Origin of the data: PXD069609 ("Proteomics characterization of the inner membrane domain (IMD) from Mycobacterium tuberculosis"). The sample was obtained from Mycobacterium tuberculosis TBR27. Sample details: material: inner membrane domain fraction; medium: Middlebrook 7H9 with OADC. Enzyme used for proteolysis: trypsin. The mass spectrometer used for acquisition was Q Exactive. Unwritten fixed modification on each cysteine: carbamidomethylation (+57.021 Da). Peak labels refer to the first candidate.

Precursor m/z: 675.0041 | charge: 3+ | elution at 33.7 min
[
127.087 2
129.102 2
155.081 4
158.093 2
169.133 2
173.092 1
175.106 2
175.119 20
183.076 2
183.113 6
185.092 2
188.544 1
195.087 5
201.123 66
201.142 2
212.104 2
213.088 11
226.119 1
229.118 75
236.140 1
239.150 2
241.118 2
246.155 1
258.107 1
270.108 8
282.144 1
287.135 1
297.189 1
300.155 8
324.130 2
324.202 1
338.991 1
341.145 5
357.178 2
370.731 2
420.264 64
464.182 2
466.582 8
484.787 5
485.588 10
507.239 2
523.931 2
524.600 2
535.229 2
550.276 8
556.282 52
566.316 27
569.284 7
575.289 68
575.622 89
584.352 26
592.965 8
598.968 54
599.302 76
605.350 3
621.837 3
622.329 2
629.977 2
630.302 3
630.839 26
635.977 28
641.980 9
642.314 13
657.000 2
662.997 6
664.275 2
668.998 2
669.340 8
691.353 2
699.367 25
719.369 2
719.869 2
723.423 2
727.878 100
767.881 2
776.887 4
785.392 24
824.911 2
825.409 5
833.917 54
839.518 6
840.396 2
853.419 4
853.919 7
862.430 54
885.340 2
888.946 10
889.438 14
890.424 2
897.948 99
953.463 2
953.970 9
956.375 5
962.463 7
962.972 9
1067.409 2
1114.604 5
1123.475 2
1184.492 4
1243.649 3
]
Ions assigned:
  127.087 GP-CO internal
  155.081 GP internal
  158.093 y_1-NH3
  175.119 y_1
  185.092 PD-CO internal
  195.087 GH internal
  201.123 a_2
  213.088 PD internal
  226.119 AGP internal
  229.118 b_2
  246.155 y_2
  258.107 EAG internal
  270.108 GPD internal
  282.144 b_3-H2O
  300.155 b_3
  324.130 GHE internal
  341.145 AGPD internal
  357.178 b_4
  370.731 y_7^2
  420.264 y_8^2
  484.787 y_9^2
  566.316 y_10^2
  575.289 y_16^3
  575.622 y_16^3 13C
  584.352 y_6
  598.968 y_17^3
  599.302 y_17^3 13C
  621.837 y_11-H2O^2
  622.329 y_11-NH3^2
  630.839 y_11^2
  641.980 y_18^3
  642.314 y_18^3 13C
  668.998 parent-H2O^3
  699.367 y_12^2
  719.369 y_13-NH3^2
  719.869 y_13-NH3^2 13C
  723.423 y_7-NH3
  727.878 y_13^2
  776.887 y_14-NH3^2
  785.392 y_14^2
  824.911 y_15-H2O^2
  825.409 y_15-NH3^2
  833.917 y_15^2
  839.518 y_8
  853.419 y_16-H2O^2
  853.919 b_16^2
  862.430 y_16^2
  888.946 y_17-H2O^2
  889.438 b_17^2
  897.948 y_17^2
  953.463 y_18-H2O^2
  962.463 y_18^2
  962.972 y_18^2 13C
  1114.604 y_10-NH3
  1184.492 b_11
  1243.649 y_11-NH3
Assignment: VEAGPDGHEYEVRPVAAAR (prob. 0.99)
Calculated mass: 2021.9919 Da; Precursor mass error: -0.7 ppm; Bonds covered: 16 of 18; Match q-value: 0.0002